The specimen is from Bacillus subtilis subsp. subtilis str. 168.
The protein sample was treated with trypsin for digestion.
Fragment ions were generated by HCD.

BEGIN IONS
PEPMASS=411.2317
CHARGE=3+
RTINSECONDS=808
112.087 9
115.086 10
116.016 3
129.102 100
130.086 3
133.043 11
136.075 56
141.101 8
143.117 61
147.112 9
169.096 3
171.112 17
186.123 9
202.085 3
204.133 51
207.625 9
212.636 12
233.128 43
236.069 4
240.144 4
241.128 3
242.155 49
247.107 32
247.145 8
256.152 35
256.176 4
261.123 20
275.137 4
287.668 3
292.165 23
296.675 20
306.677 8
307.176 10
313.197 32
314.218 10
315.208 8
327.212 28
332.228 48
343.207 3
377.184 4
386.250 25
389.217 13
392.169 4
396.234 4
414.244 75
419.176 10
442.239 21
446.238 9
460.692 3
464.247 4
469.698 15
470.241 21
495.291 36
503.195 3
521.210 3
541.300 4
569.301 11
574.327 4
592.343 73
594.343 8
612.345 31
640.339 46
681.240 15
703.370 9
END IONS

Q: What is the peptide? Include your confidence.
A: {"AVRSPEPYKGK": "near certain, 99%"}

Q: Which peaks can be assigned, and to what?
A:
ion	m/z
y(1)	147.112
y(2)	204.133
y(3)	332.228
y(4)	495.291
y(5)	592.343
y(5)^2	296.675
b(2)	171.112
b(3)	327.212
b(4)	414.244
b(4)^2	207.625
b(5)^2	256.152
b(6)	640.339
y(1)-H2O	129.102
y(1)-NH3	130.086
y(2)-H2O	186.123
y(3)-H2O	314.218
y(6)-H2O	703.370
b(4)-H2O	396.234
b(5)-H2O^2	247.145
a(2)	143.117
a(4)	386.250
a(6)	612.345
PY-CO internal	233.128
VR internal	256.176
PY internal	261.123
YK internal	292.165
VRS internal	343.207
PYK internal	389.217
PYKG internal	446.238
immonium R-NH3	112.087
immonium Y	136.075

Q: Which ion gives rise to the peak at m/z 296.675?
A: Identity of m/z 296.675: y(5)^2 - the last 5 residues (PYKGK), charge 2+.

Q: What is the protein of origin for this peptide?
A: Large ribosomal subunit protein uL6 (rplF, P46898), residues 151 to 161.

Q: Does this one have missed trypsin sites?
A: 2 found, after R3 and K9.